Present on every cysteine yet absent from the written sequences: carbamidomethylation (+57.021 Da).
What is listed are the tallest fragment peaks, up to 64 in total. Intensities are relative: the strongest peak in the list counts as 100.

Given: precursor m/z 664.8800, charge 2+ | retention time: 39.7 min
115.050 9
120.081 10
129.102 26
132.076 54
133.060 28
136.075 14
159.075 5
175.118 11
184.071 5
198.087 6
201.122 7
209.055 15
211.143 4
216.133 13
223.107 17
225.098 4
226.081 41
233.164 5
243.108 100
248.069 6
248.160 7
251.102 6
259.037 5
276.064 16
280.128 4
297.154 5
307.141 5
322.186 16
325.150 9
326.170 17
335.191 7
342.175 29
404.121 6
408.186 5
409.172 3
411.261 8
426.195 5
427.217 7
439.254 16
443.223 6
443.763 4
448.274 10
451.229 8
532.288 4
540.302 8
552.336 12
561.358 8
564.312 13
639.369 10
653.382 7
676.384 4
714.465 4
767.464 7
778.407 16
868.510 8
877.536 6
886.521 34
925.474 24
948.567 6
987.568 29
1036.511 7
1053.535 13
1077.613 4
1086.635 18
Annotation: 248.160 (y_2); 335.191 (y_3); 448.274 (y_4); 561.358 (y_5); 676.384 (y_6); 886.521 (y_8); 443.763 (y_8++); 987.568 (y_9); 1086.635 (y_10); 243.108 (b_2); 342.175 (b_3); 443.223 (b_4); 868.510 (y_8-H2O); 225.098 (b_2-H2O); 226.081 (b_2-NH3); 325.150 (b_3-NH3); 426.195 (b_4-NH3); 326.170 (int. PLD); 411.261 (int. VTPL); 427.217 (int. TPLD); 439.254 (int. PLDI); 552.336 (int. PLDIL); 639.369 (int. PLDILS)
First choice: NQVTPLDILSKT 0.90
Modified residues: none
Calculated mass: 1327.7347 Da
Explained intensity: 48%
Bonds covered: 8 of 11
Source protein: Pro-epidermal growth factor (EGF, P01133)
Residues: 798-809
Species: Homo sapiens
Order taken from the database: N1-Q2, P5-L6, K11-T12
Looks chimeric with: DCQFDVLEFR [z=2] - 175.118 (y_1); 276.064 (b_2); 322.186 (y_2); 404.121 (b_3); 451.229 (y_3); 564.312 (y_4); 778.407 (y_6); 925.474 (y_7); 1053.535 (y_8)

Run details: Material from Homo sapiens was analysed. Conditions of this sample: material: urine; clinical group: healthy; extract: protein fraction (ultrafiltration retentate, digested); fraction: fraction 3-5; method: LC-MS/MS, Q Exactive. Fragmentation by HCD.